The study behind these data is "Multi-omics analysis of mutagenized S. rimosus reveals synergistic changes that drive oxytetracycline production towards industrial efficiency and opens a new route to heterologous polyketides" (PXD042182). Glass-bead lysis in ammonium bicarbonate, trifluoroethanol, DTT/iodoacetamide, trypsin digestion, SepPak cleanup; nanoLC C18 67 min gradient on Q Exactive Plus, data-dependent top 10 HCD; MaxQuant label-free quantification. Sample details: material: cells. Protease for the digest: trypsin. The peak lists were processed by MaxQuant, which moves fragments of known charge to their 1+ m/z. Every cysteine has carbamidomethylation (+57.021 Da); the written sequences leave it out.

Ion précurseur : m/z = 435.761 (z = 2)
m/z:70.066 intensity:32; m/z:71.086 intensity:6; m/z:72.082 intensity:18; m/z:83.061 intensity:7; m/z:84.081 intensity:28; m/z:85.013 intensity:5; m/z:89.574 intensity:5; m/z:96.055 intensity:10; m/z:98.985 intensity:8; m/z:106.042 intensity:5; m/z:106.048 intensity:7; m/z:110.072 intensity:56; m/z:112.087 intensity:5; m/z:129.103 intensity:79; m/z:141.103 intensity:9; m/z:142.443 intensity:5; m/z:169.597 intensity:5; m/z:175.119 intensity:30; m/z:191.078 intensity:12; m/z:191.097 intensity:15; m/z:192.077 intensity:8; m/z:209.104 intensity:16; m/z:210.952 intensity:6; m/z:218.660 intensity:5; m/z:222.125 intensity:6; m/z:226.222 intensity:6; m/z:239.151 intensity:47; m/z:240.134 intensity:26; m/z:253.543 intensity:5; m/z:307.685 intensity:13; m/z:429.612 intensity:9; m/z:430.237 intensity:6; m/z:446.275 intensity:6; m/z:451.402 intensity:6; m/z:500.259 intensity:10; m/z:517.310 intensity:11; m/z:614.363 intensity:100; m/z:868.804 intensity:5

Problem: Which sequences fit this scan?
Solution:
#1 QKPAAVTR | 0.98

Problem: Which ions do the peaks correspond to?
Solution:
ion	m/z
y6+	614.363
b2-H2O+	239.151
P immonium	70.066
y1+	175.119
K-NH3 immonium	84.081
b2-NH3+	240.134
V immonium	72.082
y6++	307.685
y5+	517.310
y4+	446.275
R-NH3 immonium	112.087

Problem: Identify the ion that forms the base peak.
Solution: That's y6+ at m/z 614.363, in other words the last 6 residues (PAAVTR), charge 1+.

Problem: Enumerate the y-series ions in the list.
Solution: y1, y4, y5 and y6.